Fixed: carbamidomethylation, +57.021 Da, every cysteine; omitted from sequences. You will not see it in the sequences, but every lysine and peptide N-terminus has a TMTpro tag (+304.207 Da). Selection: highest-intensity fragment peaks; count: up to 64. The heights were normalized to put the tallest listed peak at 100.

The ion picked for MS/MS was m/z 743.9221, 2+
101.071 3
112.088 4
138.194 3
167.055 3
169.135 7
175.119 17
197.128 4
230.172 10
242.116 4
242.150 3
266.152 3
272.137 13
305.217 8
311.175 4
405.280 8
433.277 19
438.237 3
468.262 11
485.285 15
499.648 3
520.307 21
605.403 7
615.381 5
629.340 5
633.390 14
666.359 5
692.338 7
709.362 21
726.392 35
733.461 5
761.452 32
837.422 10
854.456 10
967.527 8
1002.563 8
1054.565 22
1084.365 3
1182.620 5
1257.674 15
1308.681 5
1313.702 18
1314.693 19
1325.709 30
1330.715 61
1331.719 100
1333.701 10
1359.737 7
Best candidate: QSIQPGSPVNR
Assignment confidence: confident
Chemical formula: C57[13C]7H108N18[15N]2O20
Theoretical neutral mass: 1485.8224 Da
Mass error: +4.9 ppm
Share of listed intensity explained: 51%
Bonds covered: 7 of 10
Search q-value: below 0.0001
Protein: Plexin-B1 (Plxnb1, Q8CJH3)
Position in protein: 445-455
Species: Mus musculus
Peak annotations: 101.07 (immonium Q); 112.09 (immonium R-NH3); 169.14 (PV-CO internal); 175.12 (y1); 197.13 (PV internal); 242.12 (PGS internal); 242.15 (IQ internal); 272.14 (y2-NH3); 305.22 (whole tag); 311.18 (PVN internal); 405.28 (a1); 433.28 (b1); 438.24 (PGSPV internal); 468.26 (y4-NH3); 485.29 (y4); 520.31 (b2); 605.40 (a3); 615.38 (b3-H2O); 629.34 (y6); 633.39 (b3); 709.36 (y7-NH3); 726.39 (y7); 733.46 (a4); 761.45 (b4); 837.42 (y8-NH3); 854.46 (y8); 967.53 (y9); 1002.56 (b7); 1054.57 (y10)

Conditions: Taxon: Mus musculus. Sample details: material: medial prefrontal cortex. The peptides come from proteins digested with trypsin. Instrument of acquisition: Orbitrap Fusion Lumos.